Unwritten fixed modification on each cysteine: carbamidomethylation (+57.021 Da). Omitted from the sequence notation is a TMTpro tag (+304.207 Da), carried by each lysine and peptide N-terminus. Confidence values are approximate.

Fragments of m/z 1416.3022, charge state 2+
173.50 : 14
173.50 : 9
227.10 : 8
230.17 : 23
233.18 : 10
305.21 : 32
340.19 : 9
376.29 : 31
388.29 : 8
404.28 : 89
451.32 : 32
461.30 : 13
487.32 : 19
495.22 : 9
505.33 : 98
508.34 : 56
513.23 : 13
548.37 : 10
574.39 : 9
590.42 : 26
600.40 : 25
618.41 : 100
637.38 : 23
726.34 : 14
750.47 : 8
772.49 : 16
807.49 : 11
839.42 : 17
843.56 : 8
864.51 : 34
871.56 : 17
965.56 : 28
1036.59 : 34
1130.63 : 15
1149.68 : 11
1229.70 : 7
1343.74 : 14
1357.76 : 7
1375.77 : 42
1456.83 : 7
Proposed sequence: VTLPGVSGDVNLPEIATGGLEGK, 99%
Formula: C113[13C]14H213N27[15N]4O40; Matched intensity: 86%; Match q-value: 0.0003
Marked peaks:
m/z 227.10: int(PE)
m/z 305.21: cleaved tag
m/z 340.19: int(LPE)
m/z 376.29: a(1)+
m/z 404.28: b(1)+
m/z 451.32: y(1)+
m/z 487.32: b(2)-H2O+
m/z 505.33: b(2)+
m/z 508.34: y(2)+
m/z 513.23: int(PGVSGD)
m/z 590.42: a(3)+
m/z 600.40: b(3)-H2O+
m/z 618.41: b(3)+
m/z 637.38: y(3)+
m/z 750.47: y(4)+
m/z 772.49: b(5)+
m/z 807.49: y(5)+
m/z 843.56: a(6)+
m/z 864.51: y(6)+
m/z 871.56: b(6)+
m/z 965.56: y(7)+
m/z 1036.59: y(8)+
m/z 1130.63: b(9)+
m/z 1149.68: y(9)+
m/z 1229.70: b(10)+
m/z 1343.74: b(11)+
m/z 1357.76: y(11)-H2O+
m/z 1375.77: y(11)+
m/z 1456.83: b(12)+

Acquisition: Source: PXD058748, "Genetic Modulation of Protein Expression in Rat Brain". The sample under study is from Rattus norvegicus. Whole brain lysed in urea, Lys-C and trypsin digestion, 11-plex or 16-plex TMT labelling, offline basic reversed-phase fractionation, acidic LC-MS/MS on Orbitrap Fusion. Experimental condition: material: whole brain. Protein cleavage by trypsin. Recorded with HCD fragmentation (instrument: Orbitrap Fusion).